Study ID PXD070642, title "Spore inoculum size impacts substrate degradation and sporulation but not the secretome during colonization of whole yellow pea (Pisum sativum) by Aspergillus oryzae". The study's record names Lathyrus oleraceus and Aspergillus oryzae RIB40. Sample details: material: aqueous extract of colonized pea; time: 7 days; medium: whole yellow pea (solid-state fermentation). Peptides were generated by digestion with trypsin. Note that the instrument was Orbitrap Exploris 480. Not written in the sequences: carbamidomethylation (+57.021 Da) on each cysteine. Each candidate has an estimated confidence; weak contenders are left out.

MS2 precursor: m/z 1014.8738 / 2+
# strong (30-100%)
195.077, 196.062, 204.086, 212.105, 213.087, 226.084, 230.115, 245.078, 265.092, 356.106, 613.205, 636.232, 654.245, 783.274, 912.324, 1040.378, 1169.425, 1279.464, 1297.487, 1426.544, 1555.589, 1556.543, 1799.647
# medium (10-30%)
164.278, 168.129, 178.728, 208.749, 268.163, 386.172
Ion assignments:
ion	m/z
y2 +NP	230.12
b5	654.25
b6 +E	783.27
b7 +E	912.32
b8 +Q	1040.38
b9 +E	1169.43
b10 +Q	1297.49
b11 +E	1426.54
b12 +E	1555.59
b14 +DE	1799.65
y2-H2O	212.11
y2-NH3	213.09
b5-H2O	636.23
b10-H2O	1279.46
ED internal	245.08
Proposed sequence: EHEEEEEQEQEEDENP
Assignment confidence: firm, 99%
Mass error: -1.1 ppm
Matched intensity: 64%
Cleavages seen: 9 of 15
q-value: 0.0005
Protein match: p54 protein (p54, O49927)
Taxon: Pisum sativum
Measured neutral mass: 2027.733 Da
Cleavage: one end was not made by the enzyme
Order not fixed by the main ion series: E1-E5, D13-E14, N15-P16